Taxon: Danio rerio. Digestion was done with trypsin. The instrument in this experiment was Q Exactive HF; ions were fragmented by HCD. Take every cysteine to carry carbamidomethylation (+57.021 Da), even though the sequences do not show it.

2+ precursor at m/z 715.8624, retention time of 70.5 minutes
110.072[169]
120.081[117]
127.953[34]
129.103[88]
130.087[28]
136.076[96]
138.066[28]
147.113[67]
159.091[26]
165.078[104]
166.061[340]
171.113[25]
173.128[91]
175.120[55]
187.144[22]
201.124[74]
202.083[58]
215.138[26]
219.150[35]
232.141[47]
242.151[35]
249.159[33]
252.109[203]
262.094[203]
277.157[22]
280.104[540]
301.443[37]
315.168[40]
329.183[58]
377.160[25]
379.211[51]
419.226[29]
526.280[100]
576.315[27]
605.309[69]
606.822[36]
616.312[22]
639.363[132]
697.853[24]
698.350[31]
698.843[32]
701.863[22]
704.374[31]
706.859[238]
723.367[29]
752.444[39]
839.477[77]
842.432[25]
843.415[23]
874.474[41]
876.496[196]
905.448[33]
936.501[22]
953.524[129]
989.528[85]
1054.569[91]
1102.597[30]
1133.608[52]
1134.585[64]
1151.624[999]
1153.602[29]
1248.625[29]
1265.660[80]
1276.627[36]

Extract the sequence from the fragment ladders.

The precursor m/z of 715.8624 at charge 2+ translates to a neutral mass of 1429.710 Da.

y-ion ladder, read starting at the C-terminus, from H2O plus a proton (19.018):
y1 175.120: +156.102 = R
y2 232.141: +57.021 = G
y3 379.211: +147.070 = F
y4 526.280: +147.069 = F
y5 639.363: +113.083 = L/I
y6 752.444: +113.081 = L/I
y7 839.477: +87.033 = S
y8 953.524: +114.047 = N
y9 1054.569: +101.045 = T
y10 1151.624: +97.055 = P
y11 1265.660: +114.036 = N
MH+ - last y ion: 165.06 = H with the terminal +27.99

b ladder from the N-terminus, baseline proton = 1.007:
b1 166.061: +165.054 = H with the terminal +27.99
b2 280.104: +114.043 = N
b3 377.160: +97.056 = P
b(n) 905.448: +528.288 = residues left unassigned

It matches [+27.9949]-HNPTNSILFFGR, which is 1429.710 Da by calculation. The mass differences alone cannot distinguish L from I.

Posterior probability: 85%
Peak annotations:
y1 175.120
y2 232.141
y3 379.211
y4 526.280
y5 639.363
y6 752.444
y7 839.477
y8 953.524
y9 1054.569
y10 1151.624
y10++ 576.315
y11 1265.660
b1 166.061
b2 280.104
b3 377.160
b8 905.448
y8-NH3 936.501
y10-H2O 1133.608
y10-NH3 1134.585
y11-NH3 1248.625
b2-H2O 262.094
a1 138.066
a2 252.109
precursor-H2O++ 706.859
internal SI-CO 173.128
internal SI 201.124
internal NS 202.083
internal NSI 315.168
imm(H) 110.072
imm(F) 120.081